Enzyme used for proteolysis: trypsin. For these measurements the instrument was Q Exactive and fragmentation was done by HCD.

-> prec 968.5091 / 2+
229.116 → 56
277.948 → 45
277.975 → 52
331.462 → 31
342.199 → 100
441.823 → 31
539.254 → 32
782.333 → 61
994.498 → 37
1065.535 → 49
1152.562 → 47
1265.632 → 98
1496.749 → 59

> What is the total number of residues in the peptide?
Length: 17 residues.

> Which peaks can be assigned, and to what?
539.254 → y4
782.333 → y6
994.498 → y8
1065.535 → y9
1152.562 → y10
1265.632 → y11
229.116 → b2
342.199 → b3

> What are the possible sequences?
DLLVTELSALVNESYNR (prob. 99%)

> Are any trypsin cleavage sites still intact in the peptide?
None were missed.